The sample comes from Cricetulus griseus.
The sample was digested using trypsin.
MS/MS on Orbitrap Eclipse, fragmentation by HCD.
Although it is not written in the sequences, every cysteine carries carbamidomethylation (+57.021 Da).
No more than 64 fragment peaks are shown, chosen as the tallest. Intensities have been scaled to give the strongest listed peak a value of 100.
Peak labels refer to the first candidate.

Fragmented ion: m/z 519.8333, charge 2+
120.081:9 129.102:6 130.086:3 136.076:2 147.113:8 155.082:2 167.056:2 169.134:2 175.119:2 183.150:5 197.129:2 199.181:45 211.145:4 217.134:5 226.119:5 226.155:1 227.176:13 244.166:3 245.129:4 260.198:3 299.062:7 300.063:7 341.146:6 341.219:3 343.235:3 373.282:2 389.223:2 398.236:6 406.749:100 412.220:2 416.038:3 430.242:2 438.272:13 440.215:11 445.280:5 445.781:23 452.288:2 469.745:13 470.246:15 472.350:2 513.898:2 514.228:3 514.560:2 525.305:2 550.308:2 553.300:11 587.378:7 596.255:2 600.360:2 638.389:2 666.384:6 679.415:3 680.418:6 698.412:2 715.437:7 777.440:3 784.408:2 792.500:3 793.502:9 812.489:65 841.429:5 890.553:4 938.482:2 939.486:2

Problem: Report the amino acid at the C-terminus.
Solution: That is lysine (K).

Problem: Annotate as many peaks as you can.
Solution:
147.113  y1+ +K
260.198  y2+ +L
373.282  y3+ +I
472.350  y4+ +V
587.378  y5+ +D
715.437  y6+ +Q
812.489  y7+ +P
406.749  y7++
227.176  b2+ +II
452.288  b4+ +PQ
666.384  b6+ +DV
129.102  y1-H2O+
130.086  y1-NH3+
698.412  y6-NH3+
398.236  y7-NH3++
199.181  a2+
638.389  a6+
183.150  IP-CO internal
211.145  IP internal
226.119  PQ internal
341.146  PQD internal
440.215  PQDV internal
553.300  PQDVI internal

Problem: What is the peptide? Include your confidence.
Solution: IIPQDVILK
Confidence in the match: very strong
Another precursor seems to contribute: FPLLQPPPK, charge 2, m/z 518.81; its peaks: y2+ 244.166, b2+ 245.129, y3+ 341.219, y4+ 438.272, y6+ 679.415, y7+ 792.500